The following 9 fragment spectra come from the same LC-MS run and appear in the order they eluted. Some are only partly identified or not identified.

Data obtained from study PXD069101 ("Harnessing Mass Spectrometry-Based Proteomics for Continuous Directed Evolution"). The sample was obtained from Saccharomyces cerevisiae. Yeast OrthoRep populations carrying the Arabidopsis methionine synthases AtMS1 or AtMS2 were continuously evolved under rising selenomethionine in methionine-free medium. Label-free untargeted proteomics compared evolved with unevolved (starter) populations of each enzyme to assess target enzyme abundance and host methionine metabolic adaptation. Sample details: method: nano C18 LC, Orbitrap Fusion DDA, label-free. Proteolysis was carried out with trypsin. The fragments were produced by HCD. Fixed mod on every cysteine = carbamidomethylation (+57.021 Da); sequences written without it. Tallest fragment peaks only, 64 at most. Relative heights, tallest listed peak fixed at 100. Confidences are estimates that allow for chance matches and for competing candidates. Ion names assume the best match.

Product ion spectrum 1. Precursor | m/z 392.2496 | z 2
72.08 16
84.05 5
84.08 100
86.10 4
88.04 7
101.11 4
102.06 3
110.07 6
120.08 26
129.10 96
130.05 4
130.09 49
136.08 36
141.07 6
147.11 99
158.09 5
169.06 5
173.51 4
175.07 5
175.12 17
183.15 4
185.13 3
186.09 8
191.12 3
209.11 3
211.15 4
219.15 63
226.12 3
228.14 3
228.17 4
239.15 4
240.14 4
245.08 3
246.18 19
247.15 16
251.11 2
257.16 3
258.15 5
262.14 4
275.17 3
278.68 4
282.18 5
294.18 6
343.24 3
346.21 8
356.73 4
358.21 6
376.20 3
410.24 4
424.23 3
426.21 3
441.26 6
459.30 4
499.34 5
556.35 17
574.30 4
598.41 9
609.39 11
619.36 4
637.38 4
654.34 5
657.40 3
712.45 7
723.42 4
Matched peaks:
147.11  y1 +K
246.18  y2 +V
343.24  y3 +P
499.34  y4 +R
598.41  y5 +V
712.45  y6 +N
356.73  y6 2+
186.09  b2 +AN
441.26  b4 +VR
637.38  b6 +PV
129.10  y1-H2O
130.09  y1-NH3
228.17  y2-H2O
169.06  b2-NH3
424.23  b4-NH3
158.09  a2
257.16  a3
609.39  a6
72.08  V immonium
84.08  K-NH3 immonium
101.11  K immonium
Best candidate: ANVRPVK, probability 0.99
Monoisotopic mass: 782.4763 Da; Matched intensity: 58%; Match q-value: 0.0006; Protein: Homoisocitrate dehydrogenase, mitochondrial (LYS12, P40495); Neutral mass: 782.485 Da

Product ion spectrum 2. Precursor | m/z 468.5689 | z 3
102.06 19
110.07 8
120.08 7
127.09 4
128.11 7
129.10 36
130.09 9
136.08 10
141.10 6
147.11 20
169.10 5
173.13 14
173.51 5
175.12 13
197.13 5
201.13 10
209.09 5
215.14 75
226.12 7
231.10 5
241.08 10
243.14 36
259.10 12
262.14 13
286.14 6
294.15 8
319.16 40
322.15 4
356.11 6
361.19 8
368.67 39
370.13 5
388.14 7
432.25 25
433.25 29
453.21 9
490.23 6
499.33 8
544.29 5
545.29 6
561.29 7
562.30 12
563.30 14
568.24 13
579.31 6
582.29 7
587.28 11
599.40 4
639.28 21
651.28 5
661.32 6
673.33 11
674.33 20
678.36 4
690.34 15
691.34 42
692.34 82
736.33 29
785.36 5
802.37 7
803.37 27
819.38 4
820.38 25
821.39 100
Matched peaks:
582.29  y5
243.14  y2-H2O
102.06  E immonium
110.07  H immonium
136.08  Y immonium
Best candidate: INKYESSPSHIE, probability 0.50 or none of these, probability 0.50
Neutral mass: 1402.685 Da

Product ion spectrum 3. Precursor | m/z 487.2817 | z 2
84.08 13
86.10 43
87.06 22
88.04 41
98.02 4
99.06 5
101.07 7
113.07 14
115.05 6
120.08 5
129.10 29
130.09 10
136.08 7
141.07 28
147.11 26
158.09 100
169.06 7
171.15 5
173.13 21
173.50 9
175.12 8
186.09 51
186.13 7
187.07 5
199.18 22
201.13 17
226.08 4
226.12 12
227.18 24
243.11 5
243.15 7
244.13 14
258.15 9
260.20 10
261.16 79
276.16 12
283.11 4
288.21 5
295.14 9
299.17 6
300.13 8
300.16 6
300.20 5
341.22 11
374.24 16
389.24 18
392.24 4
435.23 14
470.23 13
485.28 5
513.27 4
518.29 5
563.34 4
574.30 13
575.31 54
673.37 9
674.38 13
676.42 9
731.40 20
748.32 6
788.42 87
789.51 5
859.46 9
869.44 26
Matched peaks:
147.11  y1 +K
574.30  y7
673.37  y8 +V
201.13  b2 +SL
300.20  b3 +V
129.10  y1-H2O
130.09  y1-NH3
186.13  y2-H2O
258.15  y3-NH3
173.13  a2
84.08  K-NH3 immonium
86.10  L/I immonium
87.06  N immonium
575.31  y7 13C
674.38  y8 13C
Best candidate: SLVVGANGAGK picked at isotope +1, probability 0.60 or none of these, probability 0.40
Neutral mass: 972.549 Da (M+1 peak)

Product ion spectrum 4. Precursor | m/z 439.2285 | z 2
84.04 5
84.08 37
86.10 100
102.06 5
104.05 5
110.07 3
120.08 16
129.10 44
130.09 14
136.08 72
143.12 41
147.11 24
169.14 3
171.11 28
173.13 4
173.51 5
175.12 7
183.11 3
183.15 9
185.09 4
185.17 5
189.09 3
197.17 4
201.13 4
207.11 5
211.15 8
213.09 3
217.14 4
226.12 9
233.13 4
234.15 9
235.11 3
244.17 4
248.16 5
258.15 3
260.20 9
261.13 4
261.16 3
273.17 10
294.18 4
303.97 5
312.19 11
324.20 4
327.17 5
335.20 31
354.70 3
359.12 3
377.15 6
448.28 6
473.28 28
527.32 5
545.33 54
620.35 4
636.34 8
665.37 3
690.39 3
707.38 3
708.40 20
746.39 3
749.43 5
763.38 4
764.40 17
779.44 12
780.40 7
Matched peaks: no assignments
Best candidate: unassigned
Neutral mass: 876.442 Da

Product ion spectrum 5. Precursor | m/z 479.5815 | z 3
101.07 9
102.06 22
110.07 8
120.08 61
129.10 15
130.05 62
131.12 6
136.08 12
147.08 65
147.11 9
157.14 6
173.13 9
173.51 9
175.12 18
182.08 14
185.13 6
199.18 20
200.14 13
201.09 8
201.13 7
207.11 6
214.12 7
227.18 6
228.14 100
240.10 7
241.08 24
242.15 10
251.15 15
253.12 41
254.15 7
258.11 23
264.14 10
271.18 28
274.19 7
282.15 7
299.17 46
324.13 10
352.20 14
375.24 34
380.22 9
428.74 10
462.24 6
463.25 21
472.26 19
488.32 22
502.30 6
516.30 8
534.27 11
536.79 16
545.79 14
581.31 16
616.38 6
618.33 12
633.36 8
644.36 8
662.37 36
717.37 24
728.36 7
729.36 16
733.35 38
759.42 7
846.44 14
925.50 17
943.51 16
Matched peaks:
147.08  y1 +Q
662.37  b6
759.42  b7 +P
380.22  b7 2+
428.74  b8 2+ +P
943.51  b9 +S
472.26  b9 2+
545.79  b10 2+ +F
581.31  b11 2+ +A
130.05  y1-NH3
258.11  y2-H2O
644.36  b6-H2O
925.50  b9-H2O
463.25  b9-H2O 2+
536.79  b10-H2O 2+
264.14  internal PPS-H2O
282.15  internal PPS
324.13  internal HAD
534.27  internal PIHAD
101.07  Q immonium
102.06  E immonium
110.07  H immonium
120.08  F immonium
Best candidate: KPIHADPPSFAEQ, probability 0.99
Monoisotopic mass: 1435.7096 Da; Matched intensity: 41%; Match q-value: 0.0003; Protein: ATP synthase subunit beta, mitochondrial (ATP2, P00830); Neutral mass: 1435.723 Da

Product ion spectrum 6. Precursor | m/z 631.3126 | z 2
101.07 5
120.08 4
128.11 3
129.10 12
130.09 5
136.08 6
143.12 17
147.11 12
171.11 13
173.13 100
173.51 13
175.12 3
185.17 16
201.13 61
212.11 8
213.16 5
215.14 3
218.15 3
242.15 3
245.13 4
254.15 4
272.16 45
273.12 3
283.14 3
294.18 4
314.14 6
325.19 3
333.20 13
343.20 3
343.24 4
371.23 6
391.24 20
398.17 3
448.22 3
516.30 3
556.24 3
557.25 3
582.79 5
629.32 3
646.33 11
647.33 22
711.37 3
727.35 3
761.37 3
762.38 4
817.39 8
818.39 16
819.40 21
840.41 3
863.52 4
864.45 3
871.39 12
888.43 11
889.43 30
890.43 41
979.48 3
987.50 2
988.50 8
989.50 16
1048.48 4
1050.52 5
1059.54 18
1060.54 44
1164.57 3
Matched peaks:
147.11  y1 +K
294.18  y2 +F
391.24  y3 +P
864.45  y7
979.48  y8 +D
1050.52  y9 +A
1164.57  y10 +N
582.79  y10 2+
212.11  b2 +PN
283.14  b3 +A
398.17  b4 +D
871.39  b8
129.10  y1-H2O
130.09  y1-NH3
120.08  F immonium
Best candidate: PNADKETDPFK, probability 0.90
Monoisotopic mass: 1260.5986 Da; Matched intensity: 14%; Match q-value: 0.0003; Protein: Homocysteine/cysteine synthase (MET17, P06106); Neutral mass: 1260.611 Da

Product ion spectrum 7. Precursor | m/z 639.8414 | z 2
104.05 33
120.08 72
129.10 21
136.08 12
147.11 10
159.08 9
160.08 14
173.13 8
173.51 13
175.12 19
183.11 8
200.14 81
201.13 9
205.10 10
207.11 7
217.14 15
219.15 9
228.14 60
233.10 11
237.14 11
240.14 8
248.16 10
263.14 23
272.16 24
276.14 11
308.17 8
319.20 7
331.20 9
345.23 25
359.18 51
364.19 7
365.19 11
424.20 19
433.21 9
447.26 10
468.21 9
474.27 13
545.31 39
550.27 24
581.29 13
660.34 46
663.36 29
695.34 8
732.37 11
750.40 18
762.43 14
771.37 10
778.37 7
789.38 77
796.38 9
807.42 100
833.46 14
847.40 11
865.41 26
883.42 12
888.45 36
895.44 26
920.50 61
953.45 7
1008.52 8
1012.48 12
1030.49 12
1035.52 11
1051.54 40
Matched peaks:
175.12  y1 +R
750.40  y7
807.42  y8 +G
920.50  y9 +L
1051.54  y10 +M
228.14  b2 +NL
359.18  b3 +M
200.14  a2
104.05  M immonium
136.08  Y immonium
Best candidate: NLMLGGGYLGQR, probability 0.85 or none of these, probability 0.15
Monoisotopic mass: 1277.6550 Da; Matched intensity: 35%; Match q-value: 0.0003; Protein: Sulfite reductase [NADPH] subunit beta (MET5, P47169); Neutral mass: 1277.668 Da

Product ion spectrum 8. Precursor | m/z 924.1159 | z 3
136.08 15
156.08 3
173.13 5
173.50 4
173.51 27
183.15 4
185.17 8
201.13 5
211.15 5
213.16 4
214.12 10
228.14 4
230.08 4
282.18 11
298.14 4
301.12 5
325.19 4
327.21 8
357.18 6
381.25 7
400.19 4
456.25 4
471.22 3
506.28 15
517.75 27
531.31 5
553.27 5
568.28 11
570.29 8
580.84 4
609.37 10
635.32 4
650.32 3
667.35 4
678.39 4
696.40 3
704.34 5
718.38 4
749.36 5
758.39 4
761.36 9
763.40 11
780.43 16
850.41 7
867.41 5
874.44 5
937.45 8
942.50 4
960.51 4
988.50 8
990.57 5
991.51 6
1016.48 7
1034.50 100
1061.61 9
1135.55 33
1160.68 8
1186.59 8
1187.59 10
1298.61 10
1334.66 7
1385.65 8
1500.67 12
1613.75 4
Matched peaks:
718.38  y6
991.51  y9 +SSV
1034.50  y19 2+
136.08  Y immonium
Best candidate: QFSDSHGEIAYLMADISSVNQSEIK picked at isotope +1, probability 0.25 or none of these, probability 0.75
Neutral mass: 2769.326 Da (M+1 peak)

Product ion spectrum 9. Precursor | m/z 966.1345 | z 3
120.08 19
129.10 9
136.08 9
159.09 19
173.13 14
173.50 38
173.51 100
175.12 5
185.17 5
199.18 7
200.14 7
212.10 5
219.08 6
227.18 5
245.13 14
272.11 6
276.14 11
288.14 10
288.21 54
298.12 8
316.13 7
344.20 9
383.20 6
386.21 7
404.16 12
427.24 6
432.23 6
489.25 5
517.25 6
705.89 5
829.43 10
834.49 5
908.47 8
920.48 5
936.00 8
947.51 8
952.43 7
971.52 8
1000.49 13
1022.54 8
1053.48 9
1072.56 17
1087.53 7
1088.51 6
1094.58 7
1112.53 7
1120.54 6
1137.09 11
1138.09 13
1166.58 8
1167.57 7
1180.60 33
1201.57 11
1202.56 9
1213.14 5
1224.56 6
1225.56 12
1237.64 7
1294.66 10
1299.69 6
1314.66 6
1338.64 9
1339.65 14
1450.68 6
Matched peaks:
175.12  y1 +R
829.43  y6
1000.49  y8 +GN
1087.53  y9 +S
1201.57  y10 +N
1314.66  y11 +L
1053.48  y17 2+
227.18  b2 +II
199.18  a2
136.08  Y immonium
159.09  W immonium
Best candidate: IIDGYQVETPDYWLNSGNPWEIER picked at isotope +2, probability 0.85 or none of these, probability 0.15
Monoisotopic mass: 2893.3559 Da; Matched intensity: 14%; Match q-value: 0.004; Protein: Glycogen phosphorylase (GPH1, P06738); Neutral mass: 2895.382 Da (M+2 peak)